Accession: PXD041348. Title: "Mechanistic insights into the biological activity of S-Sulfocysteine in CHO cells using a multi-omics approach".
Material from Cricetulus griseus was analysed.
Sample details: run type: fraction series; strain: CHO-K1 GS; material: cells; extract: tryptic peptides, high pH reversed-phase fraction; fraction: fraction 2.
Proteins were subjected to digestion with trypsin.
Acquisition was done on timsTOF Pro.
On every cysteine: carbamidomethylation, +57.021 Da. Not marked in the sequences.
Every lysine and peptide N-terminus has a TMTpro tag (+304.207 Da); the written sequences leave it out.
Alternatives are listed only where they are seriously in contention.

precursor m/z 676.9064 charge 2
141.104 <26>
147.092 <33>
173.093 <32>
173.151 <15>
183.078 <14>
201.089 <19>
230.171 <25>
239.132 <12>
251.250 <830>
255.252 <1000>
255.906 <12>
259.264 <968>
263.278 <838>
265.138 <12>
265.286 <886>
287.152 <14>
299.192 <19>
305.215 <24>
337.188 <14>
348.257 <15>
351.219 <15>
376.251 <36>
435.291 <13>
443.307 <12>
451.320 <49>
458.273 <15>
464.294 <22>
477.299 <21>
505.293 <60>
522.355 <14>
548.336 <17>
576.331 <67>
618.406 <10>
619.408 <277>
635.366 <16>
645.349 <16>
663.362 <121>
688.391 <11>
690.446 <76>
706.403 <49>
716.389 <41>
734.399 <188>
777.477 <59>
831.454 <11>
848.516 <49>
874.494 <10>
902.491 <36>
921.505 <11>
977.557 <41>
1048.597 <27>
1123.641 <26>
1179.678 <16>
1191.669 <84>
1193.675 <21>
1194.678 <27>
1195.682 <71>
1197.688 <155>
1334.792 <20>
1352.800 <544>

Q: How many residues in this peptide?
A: It contains 8 residues.

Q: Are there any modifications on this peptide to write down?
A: No, nothing to report.

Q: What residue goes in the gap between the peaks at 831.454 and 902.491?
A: The observed gap, 71.037, agrees with the residue mass of alanine (A), 71.037.

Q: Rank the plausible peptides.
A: AEASAPAK (99%)

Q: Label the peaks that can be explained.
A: 305.215 cleaved tag | 348.257 a1 | 376.251 b1 | 451.320 y1 | 477.299 a2 | 505.293 b2 | 522.355 y2 | 548.336 a3 | 576.331 b3 | 619.408 y3 | 635.366 a4 | 645.349 b4-H2O | 663.362 b4 | 690.446 y4 | 706.403 a5 | 716.389 b5-H2O | 734.399 b5 | 777.477 y5 | 831.454 b6 | 848.516 y6 | 874.494 a7 | 902.491 b7 | 977.557 y7 | 1352.800 precursor

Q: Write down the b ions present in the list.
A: b1, b2, b3, b4, b5, b6 and b7.

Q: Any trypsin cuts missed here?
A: Zero missed sites.

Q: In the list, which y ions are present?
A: y1, y2, y3, y4, y5, y6 and y7.

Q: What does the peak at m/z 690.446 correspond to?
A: The peak at m/z 690.446 is y4: the last 4 residues (APAK), charge 1+.